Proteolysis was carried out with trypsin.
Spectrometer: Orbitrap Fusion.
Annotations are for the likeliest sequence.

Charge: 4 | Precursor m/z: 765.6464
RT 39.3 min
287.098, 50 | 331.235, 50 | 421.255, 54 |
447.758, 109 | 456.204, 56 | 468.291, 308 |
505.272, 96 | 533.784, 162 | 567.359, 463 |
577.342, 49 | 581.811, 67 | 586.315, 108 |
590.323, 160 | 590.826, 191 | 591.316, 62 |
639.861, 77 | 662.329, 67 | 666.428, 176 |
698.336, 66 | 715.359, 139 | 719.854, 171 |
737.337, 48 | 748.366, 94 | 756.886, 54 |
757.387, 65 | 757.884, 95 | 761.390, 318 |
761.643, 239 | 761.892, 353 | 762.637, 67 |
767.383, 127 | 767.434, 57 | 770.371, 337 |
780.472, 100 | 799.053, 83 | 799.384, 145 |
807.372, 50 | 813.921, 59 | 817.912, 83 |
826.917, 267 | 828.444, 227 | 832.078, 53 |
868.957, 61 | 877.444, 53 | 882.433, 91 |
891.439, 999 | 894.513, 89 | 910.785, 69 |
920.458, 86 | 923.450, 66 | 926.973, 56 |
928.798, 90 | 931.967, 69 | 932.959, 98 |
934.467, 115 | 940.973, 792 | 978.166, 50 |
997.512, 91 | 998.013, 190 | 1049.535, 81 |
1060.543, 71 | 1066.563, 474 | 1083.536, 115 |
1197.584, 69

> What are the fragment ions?
b15++ at 891.439; b16++ at 940.973; y10 at 1066.563; y5 at 567.359; prec-NH3++++ M+2 at 761.892; b13++ at 770.371; prec-NH3++++ at 761.390; y4 at 468.291; b14++ at 826.917; prec-NH3++++ M+1 at 761.643; b7 at 828.444; y11++ M+1 at 590.826; b17++ M+1 at 998.013; y6 at 666.428; b12++ at 719.854; y10++ at 533.784; y11++ at 590.323; b6 at 715.359; b19++ at 1083.536; y8++ at 447.758; b5 at 586.315; y7 at 780.472; y9++ at 505.272; b15-H2O++ at 882.433; b17++ at 997.512; y8 at 894.513; b14-H2O++ at 817.912; y10-NH3 at 1049.535; y12++ at 639.861; b21++ at 1197.584; b16-H2O++ at 931.967; y11-NH3++ at 581.811; b6-NH3 at 698.336; y16++ at 868.957; b4-NH3 at 456.204; internal VHAI at 421.255; internal GDN at 287.098; y3 at 331.235

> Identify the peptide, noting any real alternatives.
* KTENIEILMNHDTLEVLGDNNVVHAIK: 0.99

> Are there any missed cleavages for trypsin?
1 left uncut: after K1.

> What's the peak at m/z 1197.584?
m/z 1197.584 is due to b21++, that is, the first 21 residues (KTENIEILMNHDTLEVLGDNN), charge 2+.

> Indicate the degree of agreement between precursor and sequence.
Using the theoretical m/z of 765.6512, one obtains an error of -6.3 ppm.